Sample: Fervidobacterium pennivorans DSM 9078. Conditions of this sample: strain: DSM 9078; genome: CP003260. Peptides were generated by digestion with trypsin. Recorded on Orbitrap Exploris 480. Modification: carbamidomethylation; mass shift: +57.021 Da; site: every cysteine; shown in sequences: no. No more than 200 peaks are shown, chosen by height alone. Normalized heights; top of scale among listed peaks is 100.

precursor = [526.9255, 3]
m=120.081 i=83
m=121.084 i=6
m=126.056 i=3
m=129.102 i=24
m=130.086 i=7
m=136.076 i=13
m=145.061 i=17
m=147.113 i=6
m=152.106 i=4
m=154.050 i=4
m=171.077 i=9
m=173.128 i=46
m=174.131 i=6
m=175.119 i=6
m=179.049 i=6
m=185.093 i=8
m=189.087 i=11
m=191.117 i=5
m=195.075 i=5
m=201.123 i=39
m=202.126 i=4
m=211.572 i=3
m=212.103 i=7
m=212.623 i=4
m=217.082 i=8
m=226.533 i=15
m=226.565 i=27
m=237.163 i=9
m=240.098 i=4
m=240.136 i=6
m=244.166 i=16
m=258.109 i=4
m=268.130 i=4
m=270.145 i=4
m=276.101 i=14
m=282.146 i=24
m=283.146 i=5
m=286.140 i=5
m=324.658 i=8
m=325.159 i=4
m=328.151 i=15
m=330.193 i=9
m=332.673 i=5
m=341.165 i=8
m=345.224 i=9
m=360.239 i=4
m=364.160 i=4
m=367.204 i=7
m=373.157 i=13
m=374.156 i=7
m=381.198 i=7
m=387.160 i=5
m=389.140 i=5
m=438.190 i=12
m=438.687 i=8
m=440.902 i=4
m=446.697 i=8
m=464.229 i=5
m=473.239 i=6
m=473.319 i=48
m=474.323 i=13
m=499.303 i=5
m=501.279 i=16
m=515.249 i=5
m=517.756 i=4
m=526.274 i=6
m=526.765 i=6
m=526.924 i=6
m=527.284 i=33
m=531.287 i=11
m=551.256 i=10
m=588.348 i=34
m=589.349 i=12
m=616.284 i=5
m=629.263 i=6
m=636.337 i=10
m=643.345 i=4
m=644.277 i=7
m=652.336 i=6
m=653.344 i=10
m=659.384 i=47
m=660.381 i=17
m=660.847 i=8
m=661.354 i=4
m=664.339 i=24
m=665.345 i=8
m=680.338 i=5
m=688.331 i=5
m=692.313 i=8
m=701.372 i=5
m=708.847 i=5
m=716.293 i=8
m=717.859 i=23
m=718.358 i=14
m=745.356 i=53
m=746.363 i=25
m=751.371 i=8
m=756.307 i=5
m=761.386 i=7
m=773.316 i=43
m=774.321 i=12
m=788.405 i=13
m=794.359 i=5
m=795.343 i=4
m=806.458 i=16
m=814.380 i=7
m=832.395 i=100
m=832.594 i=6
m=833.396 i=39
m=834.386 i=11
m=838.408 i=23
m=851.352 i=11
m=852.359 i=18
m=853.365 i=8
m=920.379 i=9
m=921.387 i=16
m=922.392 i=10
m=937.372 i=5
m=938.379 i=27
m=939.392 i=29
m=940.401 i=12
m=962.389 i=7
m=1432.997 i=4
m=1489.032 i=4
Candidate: GSDGRGNEFADIRGK
P(correct): 99%
Elemental formula: C64H103N23O24; Monoisotopic mass: 1577.7546 Da; Mass error: +0.0 ppm; Share of listed intensity explained: 31%; Bond coverage: 10 of 14; Protein: Dipeptidyl aminopeptidase/acylaminoacyl peptidase (Ferpe_1527, H9UDK2); Observed mass: 1577.755 Da; Residues the ladder does not order: D3-N7
Peak labels: 120.081: imm. F; 473.319: y4; 659.384: y6; 773.316: b8; 588.348: y5; 129.102: y1-H2O; 717.859: y13++; 145.061: b2; 660.381: y6 isotope; 806.458: y7; 718.358: y13++ isotope; 474.323: y4 isotope; 774.321: b8 isotope; 589.349: y5 isotope; 330.193: y6++; 237.163: y4++; 920.379: b9; 130.086: y1-NH3; 644.277: b7; 761.386: y14++; 121.084: imm. F isotope; 526.924: p+++; 147.113: y1; 708.847: y13-H2O++; 387.160: b8++; 616.284: a7; 688.331: b13++; 360.239: y3